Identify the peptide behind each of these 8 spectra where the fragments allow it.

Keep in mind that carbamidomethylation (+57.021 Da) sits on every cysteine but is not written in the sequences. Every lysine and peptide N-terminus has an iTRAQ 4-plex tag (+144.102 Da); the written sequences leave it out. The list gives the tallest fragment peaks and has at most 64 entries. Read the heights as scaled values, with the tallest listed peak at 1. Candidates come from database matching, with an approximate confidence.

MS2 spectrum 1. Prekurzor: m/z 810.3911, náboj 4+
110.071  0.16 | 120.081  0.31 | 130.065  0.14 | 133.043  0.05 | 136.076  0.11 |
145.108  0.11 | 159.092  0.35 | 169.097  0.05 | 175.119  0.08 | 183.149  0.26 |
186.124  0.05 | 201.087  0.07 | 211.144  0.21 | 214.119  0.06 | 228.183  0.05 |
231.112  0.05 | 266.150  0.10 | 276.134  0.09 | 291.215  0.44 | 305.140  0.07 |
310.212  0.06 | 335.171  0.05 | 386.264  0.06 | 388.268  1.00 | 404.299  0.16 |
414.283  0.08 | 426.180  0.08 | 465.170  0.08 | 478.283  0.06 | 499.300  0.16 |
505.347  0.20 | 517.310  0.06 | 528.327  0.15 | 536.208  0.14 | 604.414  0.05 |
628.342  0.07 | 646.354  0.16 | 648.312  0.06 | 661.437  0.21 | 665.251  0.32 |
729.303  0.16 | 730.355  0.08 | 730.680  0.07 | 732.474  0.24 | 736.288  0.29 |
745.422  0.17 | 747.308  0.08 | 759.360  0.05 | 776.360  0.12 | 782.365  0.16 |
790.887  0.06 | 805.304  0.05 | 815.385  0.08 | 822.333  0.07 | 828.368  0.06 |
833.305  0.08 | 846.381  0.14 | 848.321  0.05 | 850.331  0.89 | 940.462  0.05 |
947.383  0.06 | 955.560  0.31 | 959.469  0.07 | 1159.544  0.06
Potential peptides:
#1 CCAEANPPACYGTVLAEFQPLVEEPK (0.99)
Modifications: only the fixed ones | Share of listed intensity explained: 63% | From protein: Albumin (Alb, P07724) | Protein's organism: Mus musculus
Peak assignments: 291.215: y1 | 388.268: y2 | 517.310: y3 | 646.354: y4 | 745.422: y5 | 955.560: y7 | 478.283: y7²⁺ | 305.140: b1 | 465.170: b2 | 536.208: b3 | 665.251: b4 | 736.288: b5 | 850.331: b6 | 947.383: b7 | 186.124: y2-NH3²⁺ | 499.300: y3-H2O | 628.342: y4-H2O | 833.305: b6-NH3 | 822.333: a6 | 169.097: int(PA) | 183.149: int(PL-CO) | 201.087: int(AE) | 211.144: int(PL) | 266.150: int(PPA) | 276.134: int(FQ) | 310.212: int(PLV) | 426.180: int(PPAC) | 120.081: Imm-F | 133.043: Imm-C(cam) | 136.076: Imm-Y | 145.108: whole tag

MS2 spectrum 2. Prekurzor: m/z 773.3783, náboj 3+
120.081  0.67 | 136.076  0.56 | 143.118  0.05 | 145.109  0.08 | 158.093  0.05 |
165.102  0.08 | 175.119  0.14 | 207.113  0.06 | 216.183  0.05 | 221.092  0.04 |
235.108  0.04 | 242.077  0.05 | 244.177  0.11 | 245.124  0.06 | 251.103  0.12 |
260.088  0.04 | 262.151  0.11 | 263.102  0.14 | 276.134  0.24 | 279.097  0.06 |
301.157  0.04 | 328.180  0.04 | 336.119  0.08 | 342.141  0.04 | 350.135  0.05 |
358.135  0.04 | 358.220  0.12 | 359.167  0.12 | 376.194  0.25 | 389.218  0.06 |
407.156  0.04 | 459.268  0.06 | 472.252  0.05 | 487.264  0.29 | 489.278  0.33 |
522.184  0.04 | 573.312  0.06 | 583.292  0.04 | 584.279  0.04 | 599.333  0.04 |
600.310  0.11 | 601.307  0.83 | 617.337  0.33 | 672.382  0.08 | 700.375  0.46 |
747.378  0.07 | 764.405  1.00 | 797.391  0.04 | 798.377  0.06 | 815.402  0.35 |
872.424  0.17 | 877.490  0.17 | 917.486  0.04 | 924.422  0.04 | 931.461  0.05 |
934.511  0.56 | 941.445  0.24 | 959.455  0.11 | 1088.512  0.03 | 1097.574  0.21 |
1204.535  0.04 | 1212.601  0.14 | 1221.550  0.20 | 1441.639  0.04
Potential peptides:
#1 VNENVDGSFDYGIFQINSR (0.99)
Modifications: only the fixed ones | Share of listed intensity explained: 96% | From protein: Lysozyme-like protein 6 (Lyzl6, Q9DA11) | Protein's organism: Mus musculus
Peak assignments: 175.119: y1 | 262.151: y2 | 376.194: y3 | 489.278: y4 | 617.337: y5 | 764.405: y6 | 877.490: y7 | 934.511: y8 | 1097.574: y9 | 1212.601: y10 | 244.177: b1 | 358.220: b2 | 487.264: b3 | 601.307: b4 | 700.375: b5 | 815.402: b6 | 872.424: b7 | 959.455: b8 | 1221.550: b10 | 1441.639: b12 | 158.093: y1-NH3 | 245.124: y2-NH3 | 359.167: y3-NH3 | 472.252: y4-NH3 | 600.310: y5-NH3 | 747.378: y6-NH3 | 917.486: y8-NH3 | 583.292: b4-H2O | 584.279: b4-NH3 | 797.391: b6-H2O | 798.377: b6-NH3 | 941.445: b8-H2O | 1088.512: b9-H2O | 1204.535: b10-NH3 | 216.183: a1 | 459.268: a3 | 573.312: a4 | 672.382: a5 | 931.461: a8 | 207.113: int(SF-CO) | 221.092: int(YG) | 235.108: int(SF) | 242.077: int(DGS-H2O) | 251.103: int(DY-CO) | 260.088: int(DGS) | 263.102: int(FD) | 276.134: int(FQ) | 279.097: int(DY) | 336.119: int(DYG) | 350.135: int(SFD) | 358.135: int(NEN) | 389.218: int(IFQ) | 407.156: int(DGSF) | 120.081: Imm-F | 136.076: Imm-Y | 145.109: whole tag

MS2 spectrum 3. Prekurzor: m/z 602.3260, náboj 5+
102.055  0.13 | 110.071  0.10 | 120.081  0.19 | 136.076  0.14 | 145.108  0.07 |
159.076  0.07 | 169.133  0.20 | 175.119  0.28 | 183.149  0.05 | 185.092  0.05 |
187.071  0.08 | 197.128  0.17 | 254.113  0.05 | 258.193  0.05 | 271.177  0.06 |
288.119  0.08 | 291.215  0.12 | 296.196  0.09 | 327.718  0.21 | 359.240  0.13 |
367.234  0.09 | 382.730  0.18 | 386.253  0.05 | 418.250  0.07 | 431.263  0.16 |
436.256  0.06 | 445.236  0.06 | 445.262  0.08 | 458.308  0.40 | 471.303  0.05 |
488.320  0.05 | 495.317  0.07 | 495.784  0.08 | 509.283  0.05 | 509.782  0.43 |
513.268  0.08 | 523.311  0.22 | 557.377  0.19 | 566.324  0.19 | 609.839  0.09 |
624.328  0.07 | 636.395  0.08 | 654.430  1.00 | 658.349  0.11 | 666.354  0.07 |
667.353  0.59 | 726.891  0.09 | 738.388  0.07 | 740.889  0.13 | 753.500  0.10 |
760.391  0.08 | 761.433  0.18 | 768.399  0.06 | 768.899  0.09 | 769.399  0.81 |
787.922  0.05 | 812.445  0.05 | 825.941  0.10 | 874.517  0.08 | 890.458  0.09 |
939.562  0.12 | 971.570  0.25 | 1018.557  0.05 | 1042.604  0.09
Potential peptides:
#1 KTFSHELSDFGLESTTGEVPVVAIR (0.99)
Modifications: only the fixed ones | Share of listed intensity explained: 71% | From protein: Protein disulfide-isomerase A3 (Pdia3, P27773) | Protein's organism: Mus musculus
Peak assignments: 175.119: y1 | 359.240: y3 | 458.308: y4 | 557.377: y5 | 654.430: y6 | 327.718: y6²⁺ | 753.500: y7 | 939.562: y9 | 445.262: b5²⁺ | 1018.557: b6 | 509.782: b6²⁺ | 566.324: b7²⁺ | 609.839: b8²⁺ | 667.353: b9²⁺ | 445.236: b9³⁺ | 740.889: b10²⁺ | 769.399: b11²⁺ | 513.268: b11³⁺ | 825.941: b12²⁺ | 890.458: b13²⁺ | 271.177: y2-NH3 | 436.256: b5-H2O²⁺ | 658.349: b9-H2O²⁺ | 760.391: b11-H2O²⁺ | 159.076: int(TG) | 169.133: int(VP-CO) | 187.071: int(GE) | 197.128: int(VP) | 288.119: int(TGE) | 296.196: int(VPV) | 367.234: int(PVVA) | 102.055: Imm-E | 110.071: Imm-H | 120.081: Imm-F | 145.108: whole tag

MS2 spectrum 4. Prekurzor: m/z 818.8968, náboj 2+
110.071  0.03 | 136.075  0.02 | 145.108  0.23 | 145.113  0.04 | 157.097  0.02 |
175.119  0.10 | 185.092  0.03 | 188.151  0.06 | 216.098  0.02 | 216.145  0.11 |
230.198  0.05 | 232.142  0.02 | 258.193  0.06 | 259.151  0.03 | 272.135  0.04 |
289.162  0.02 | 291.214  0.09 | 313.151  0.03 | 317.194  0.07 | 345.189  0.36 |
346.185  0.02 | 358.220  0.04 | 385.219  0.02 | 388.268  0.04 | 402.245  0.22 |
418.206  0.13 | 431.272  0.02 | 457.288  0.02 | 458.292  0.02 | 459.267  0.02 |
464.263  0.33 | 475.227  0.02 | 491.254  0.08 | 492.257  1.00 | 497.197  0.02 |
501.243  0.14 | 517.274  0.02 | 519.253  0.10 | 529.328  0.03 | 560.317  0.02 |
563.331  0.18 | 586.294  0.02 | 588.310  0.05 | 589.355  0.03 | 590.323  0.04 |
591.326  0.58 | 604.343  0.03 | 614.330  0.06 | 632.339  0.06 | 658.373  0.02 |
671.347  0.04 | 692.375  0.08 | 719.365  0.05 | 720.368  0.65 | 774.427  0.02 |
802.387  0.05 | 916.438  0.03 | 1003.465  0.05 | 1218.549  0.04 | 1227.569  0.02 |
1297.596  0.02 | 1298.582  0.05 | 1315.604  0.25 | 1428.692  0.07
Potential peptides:
#1 LPSQSNM[Oxidation]MADINR (0.55)
#2 LPSQSNMM[Oxidation]ADINR (0.35)
The fragments leave the site open.
From protein: Flavin-containing monooxygenase (Gm4846, B2RWH8) | Protein's organism: Mus musculus
Peak assignments (first sequence): 175.119: y1 | 289.162: y2 | 402.245: y3 | 517.274: y4 | 588.310: y5 | 258.193: b1 | 272.135: y2-NH3 | 385.219: y3-NH3 | 802.387: y7-CH4SO | 1003.465: y9-CH4SO | 1218.549: y11-CH4SO | 1315.604: y12-CH4SO | 230.198: a1 | 145.108: whole tag

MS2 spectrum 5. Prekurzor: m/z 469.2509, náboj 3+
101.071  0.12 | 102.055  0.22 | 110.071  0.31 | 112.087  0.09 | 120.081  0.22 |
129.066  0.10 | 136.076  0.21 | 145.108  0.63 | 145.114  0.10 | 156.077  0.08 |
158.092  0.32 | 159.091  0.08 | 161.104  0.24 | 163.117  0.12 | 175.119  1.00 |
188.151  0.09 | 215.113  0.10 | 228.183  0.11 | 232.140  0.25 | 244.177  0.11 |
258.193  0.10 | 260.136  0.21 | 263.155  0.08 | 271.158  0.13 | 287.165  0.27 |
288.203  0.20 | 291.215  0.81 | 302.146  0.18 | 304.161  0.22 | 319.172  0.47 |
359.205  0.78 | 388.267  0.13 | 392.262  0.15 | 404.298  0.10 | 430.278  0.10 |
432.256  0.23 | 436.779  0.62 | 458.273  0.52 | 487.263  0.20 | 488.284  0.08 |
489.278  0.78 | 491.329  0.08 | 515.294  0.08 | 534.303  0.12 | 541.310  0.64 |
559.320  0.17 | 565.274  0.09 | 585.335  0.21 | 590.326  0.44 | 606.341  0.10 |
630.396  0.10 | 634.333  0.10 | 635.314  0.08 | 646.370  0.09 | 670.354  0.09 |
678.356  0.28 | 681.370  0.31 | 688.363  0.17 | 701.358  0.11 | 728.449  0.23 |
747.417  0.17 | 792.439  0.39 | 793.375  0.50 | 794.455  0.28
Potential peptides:
#1 VDVTEQTGLSGR (0.99)
Modifications: only the fixed ones | Share of listed intensity explained: 48% | From protein: Thioredoxin-related transmembrane protein 1 (Tmx1, Q8VBT0) | Protein's organism: Mus musculus
Peak assignments: 175.119: y1 | 232.140: y2 | 319.172: y3 | 432.256: y4 | 489.278: y5 | 590.326: y6 | 244.177: b1 | 359.205: b2 | 458.273: b3 | 559.320: b4 | 688.363: b5 | 158.092: y1-NH3 | 215.113: y2-NH3 | 302.146: y3-NH3 | 701.358: y7-NH3 | 541.310: b4-H2O | 670.354: b5-H2O | 430.278: a3 | 101.071: Imm-Q | 102.055: Imm-E | 112.087: Imm-R-NH3 | 145.108: whole tag

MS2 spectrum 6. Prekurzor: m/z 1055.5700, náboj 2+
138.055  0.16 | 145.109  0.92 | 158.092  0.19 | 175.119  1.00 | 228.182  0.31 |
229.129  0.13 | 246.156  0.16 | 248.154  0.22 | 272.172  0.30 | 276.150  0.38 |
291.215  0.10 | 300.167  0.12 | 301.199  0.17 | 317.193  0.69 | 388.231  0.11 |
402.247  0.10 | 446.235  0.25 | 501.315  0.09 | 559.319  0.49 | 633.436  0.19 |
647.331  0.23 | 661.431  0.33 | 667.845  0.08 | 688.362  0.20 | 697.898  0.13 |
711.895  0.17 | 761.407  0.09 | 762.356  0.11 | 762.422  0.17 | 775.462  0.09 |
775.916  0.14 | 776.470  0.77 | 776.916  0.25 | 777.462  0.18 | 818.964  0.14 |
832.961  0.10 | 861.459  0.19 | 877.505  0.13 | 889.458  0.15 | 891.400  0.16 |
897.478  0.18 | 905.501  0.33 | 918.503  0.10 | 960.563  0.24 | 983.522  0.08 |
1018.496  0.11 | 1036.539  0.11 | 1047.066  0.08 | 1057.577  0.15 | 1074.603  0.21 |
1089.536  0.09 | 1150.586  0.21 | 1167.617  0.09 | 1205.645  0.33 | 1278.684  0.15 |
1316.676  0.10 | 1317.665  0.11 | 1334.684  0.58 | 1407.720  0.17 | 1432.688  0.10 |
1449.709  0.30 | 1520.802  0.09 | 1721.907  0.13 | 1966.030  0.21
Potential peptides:
#1 MLKDEMNKEIEAAR (0.99)
Modifications: only the fixed ones | Share of listed intensity explained: 68% | From protein: Outer dense fiber protein 2 (Odf2, A3KGV1) | Protein's organism: Mus musculus
Peak assignments: 175.119: y1 | 246.156: y2 | 317.193: y3 | 446.235: y4 | 559.319: y5 | 688.362: y6 | 960.563: y7 | 1074.603: y8 | 1205.645: y9 | 1334.684: y10 | 667.845: y10²⁺ | 1449.709: y11 | 1721.907: y12 | 861.459: y12²⁺ | 276.150: b1 | 661.431: b3 | 905.501: b5 | 1036.539: b6 | 1150.586: b7 | 711.895: b8²⁺ | 832.961: b10²⁺ | 897.478: b11²⁺ | 158.092: y1-NH3 | 229.129: y2-NH3 | 300.167: y3-NH3 | 1057.577: y8-NH3 | 1316.676: y10-H2O | 1317.665: y10-NH3 | 1432.688: y11-NH3 | 248.154: a1 | 633.436: a3 | 877.505: a5 | 1047.066: precursor-NH3²⁺ | 388.231: int(KD) | 402.247: int(KE) | 501.315: int(LKD) | 647.331: int(EMNK) | 145.109: whole tag

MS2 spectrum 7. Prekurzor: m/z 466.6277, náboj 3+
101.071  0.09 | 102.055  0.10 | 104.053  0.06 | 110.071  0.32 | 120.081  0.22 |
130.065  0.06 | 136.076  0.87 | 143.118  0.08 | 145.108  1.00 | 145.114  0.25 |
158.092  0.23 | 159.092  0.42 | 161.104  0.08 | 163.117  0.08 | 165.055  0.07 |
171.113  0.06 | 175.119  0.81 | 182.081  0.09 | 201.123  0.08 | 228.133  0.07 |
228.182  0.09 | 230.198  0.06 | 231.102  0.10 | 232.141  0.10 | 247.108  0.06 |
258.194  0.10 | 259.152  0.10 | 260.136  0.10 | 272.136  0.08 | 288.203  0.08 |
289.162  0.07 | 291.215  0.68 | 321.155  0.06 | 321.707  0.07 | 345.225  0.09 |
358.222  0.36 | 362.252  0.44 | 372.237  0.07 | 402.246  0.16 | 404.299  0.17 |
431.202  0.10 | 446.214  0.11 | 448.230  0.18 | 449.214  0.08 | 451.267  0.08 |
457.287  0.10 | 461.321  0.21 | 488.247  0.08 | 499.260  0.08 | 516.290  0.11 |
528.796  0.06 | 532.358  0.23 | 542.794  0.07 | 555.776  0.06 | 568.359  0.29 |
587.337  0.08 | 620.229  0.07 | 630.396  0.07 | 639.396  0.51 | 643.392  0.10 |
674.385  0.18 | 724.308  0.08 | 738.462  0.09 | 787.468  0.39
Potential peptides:
#1 NVPIAVQAVAK (0.99)
Modifications: only the fixed ones | Share of listed intensity explained: 37% | From protein: Prostaglandin G/H synthase 2 (Ptgs2, Q05769) | Protein's organism: Mus musculus
Peak assignments: 291.215: y1 | 362.252: y2 | 461.321: y3 | 532.358: y4 | 259.152: b1 | 358.222: b2 | 568.359: b4 | 639.396: b5 | 738.462: b6 | 345.225: y2-NH3 | 643.392: y5-NH3 | 101.071: Imm-Q | 145.108: whole tag

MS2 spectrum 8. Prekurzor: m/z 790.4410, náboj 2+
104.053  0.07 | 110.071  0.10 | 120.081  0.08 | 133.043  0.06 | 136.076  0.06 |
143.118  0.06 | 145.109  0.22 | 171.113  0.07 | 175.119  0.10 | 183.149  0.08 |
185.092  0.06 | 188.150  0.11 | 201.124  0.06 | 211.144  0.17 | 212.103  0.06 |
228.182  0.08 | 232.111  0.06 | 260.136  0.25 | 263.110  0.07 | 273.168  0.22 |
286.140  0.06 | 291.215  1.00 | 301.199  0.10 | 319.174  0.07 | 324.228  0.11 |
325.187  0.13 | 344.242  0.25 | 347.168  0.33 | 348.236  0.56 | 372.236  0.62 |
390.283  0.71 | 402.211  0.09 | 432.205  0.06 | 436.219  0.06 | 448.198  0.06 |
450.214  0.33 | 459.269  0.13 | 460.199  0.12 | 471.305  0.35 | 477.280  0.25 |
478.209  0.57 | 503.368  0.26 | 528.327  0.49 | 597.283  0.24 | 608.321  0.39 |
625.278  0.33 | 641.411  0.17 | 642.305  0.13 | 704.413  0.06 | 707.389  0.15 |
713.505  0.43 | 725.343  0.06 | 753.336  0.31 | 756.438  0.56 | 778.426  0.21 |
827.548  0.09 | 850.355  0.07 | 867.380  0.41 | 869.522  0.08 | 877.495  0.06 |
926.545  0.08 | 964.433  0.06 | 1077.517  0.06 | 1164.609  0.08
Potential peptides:
#1 DSMFQNPLIVK (0.99)
Modifications: only the fixed ones | Share of listed intensity explained: 52% | From protein: Cilia- and flagella-associated protein 77 (Cfap77, A0A087WRI3) | Protein's organism: Mus musculus
Peak assignments: 291.215: y1 | 390.283: y2 | 503.368: y3 | 713.505: y5 | 827.548: y6 | 260.136: b1 | 347.168: b2 | 478.209: b3 | 625.278: b4 | 753.336: b5 | 867.380: b6 | 964.433: b7 | 1077.517: b8 | 460.199: b3-H2O | 850.355: b6-NH3 | 319.174: a2 | 450.214: a3 | 597.283: a4 | 725.343: a5 | 183.149: int(PL-CO) | 211.144: int(PL) | 212.103: int(NP) | 324.228: int(PLI) | 325.187: int(NPL) | 104.053: Imm-M | 120.081: Imm-F | 145.109: whole tag

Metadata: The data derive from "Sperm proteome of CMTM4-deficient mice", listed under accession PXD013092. The sample derives from Mus musculus. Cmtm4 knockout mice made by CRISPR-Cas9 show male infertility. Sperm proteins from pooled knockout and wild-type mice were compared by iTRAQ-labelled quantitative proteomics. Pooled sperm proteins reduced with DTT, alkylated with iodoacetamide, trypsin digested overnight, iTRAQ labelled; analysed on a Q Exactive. Sample conditions: material: sperm; itraq mix: Cmtm4 knockout and wild type. Proteolysis was carried out with trypsin. The instrument in this experiment was Q Exactive.